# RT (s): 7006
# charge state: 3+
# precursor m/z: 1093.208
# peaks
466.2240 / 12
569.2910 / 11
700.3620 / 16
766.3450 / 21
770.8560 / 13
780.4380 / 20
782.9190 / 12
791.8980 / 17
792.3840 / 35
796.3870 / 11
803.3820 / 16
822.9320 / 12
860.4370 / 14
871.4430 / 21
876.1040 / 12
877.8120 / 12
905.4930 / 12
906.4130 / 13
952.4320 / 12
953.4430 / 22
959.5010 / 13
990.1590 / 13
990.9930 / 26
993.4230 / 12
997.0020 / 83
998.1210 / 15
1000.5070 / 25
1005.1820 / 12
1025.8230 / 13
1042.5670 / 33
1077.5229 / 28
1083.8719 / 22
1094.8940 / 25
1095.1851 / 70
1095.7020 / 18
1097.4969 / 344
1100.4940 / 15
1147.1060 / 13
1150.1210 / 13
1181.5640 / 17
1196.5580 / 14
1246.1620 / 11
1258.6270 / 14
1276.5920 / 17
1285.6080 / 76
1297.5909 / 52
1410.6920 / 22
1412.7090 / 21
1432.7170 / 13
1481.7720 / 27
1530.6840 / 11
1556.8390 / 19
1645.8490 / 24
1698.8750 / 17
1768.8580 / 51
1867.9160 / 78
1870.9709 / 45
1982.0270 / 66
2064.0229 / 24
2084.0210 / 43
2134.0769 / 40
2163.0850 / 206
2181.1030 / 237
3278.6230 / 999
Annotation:
766.3450	y6
1097.4969	y9 +PAY
1196.5580	y10 +V
1410.6920	y12 +IT
997.0020	y18++
952.4320	b8
1285.6080	b11 +LGY
791.8980	b14++ +PVT
1768.8580	b16 +N[+0.9840]A
1867.9160	b17 +V
990.9930	b18++ +I
2181.1030	b20 +TV
2064.0229	b19-H2O
2163.0850	b20-H2O
Top hit: M[+15.9949]KEIAEAYLGYPVTN[+0.9840]AVITVPAYFNDSQR, probability 0.80
Neutral mass: 3276.602 Da

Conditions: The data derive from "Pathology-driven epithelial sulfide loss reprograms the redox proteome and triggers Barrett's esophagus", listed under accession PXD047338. The specimen is from Homo sapiens. Experimental condition: material: esophageal biopsy. Peptides were produced with trypsin as the protease. Acquired on timsTOF Pro 2.